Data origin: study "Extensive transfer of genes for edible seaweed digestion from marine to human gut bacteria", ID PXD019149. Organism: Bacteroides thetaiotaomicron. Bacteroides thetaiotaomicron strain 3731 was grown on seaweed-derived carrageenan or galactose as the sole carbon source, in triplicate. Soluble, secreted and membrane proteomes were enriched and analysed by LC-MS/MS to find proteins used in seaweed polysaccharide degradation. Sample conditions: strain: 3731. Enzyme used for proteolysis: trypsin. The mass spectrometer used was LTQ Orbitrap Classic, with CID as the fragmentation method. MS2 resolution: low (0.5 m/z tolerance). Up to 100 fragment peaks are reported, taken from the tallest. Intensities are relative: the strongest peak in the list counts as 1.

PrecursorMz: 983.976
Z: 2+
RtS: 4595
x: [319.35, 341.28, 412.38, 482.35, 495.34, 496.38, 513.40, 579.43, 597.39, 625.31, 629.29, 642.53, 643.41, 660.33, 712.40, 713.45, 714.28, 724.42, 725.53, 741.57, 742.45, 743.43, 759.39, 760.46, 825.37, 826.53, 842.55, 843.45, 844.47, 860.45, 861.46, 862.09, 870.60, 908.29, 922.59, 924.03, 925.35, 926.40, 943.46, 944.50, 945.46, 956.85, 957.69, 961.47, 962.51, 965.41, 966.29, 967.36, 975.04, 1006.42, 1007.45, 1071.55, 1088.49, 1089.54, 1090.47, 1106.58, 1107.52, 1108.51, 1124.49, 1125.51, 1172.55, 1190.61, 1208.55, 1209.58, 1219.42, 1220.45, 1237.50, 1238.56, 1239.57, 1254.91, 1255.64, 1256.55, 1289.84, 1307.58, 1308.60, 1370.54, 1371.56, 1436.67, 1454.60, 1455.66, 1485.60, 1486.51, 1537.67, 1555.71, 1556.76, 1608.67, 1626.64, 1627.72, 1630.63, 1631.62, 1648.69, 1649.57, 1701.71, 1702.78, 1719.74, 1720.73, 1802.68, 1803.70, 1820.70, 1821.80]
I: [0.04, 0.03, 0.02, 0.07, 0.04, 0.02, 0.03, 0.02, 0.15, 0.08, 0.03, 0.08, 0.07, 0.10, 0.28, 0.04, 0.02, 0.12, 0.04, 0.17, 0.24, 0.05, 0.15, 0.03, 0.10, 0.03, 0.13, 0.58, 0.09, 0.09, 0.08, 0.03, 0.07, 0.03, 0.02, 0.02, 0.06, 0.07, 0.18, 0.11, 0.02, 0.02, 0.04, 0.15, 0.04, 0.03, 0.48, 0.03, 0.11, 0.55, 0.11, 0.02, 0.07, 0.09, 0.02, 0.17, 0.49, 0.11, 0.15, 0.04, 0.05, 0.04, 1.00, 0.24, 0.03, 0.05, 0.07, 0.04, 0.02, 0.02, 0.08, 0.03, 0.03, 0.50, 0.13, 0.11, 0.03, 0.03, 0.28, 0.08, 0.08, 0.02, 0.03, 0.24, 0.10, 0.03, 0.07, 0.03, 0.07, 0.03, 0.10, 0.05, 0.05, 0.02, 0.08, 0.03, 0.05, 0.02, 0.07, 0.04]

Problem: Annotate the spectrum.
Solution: 319.35 = y3; 482.35 = y4; 597.39 = y5; 712.40 = y6; 843.45 = y7; 1006.42 = y8; 1107.52 = y9; 1208.55 = y10; 1307.58 = y11; 1454.60 = y12; 1555.71 = y13; 1626.64 = y14; 870.60 = y15++; 341.28 = b3; 412.38 = b4; 513.40 = b5; 660.33 = b6; 759.39 = b7; 860.45 = b8; 961.47 = b9; 1124.49 = b10; 1255.64 = b11; 1370.54 = b12; 1485.60 = b13; 1648.69 = b14; 1719.74 = b15; 1820.70 = b16; 579.43 = y5-H2O; 825.37 = y7-H2O; 1089.54 = y9-H2O; 1190.61 = y10-H2O; 1436.67 = y12-H2O; 1537.67 = y13-H2O; 1608.67 = y14-H2O; 495.34 = b5-H2O; 642.53 = b6-H2O; 741.57 = b7-H2O; 742.45 = b7-NH3; 842.55 = b8-H2O; 943.46 = b9-H2O; 1106.58 = b10-H2O; 1237.50 = b11-H2O; 1630.63 = b14-H2O; 1701.71 = b15-H2O; 1802.68 = b16-H2O; 975.04 = p-H2O++; 713.45 = y6 iso1; 743.43 = b7-NH3 iso1; 760.46 = b7 iso1; 826.53 = y7-H2O iso1; 844.47 = y7 iso1; 962.51 = b9 iso1; 1007.45 = y8 iso1; 1108.51 = y9 iso1; 1125.51 = b10 iso1; 1209.58 = y10 iso1; 1256.55 = b11 iso1; 1308.60 = y11 iso1; 1371.56 = b12 iso1; 1455.66 = y12 iso1; 1486.51 = b13 iso1; 1556.76 = y13 iso1; 1627.72 = y14 iso1; 1649.57 = b14 iso1; 1720.73 = b15 iso1; 1821.80 = b16 iso1

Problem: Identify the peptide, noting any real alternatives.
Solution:
#1 LNLATFVTTYMDDYATK	0.99

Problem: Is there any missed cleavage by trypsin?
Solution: No missed cleavages.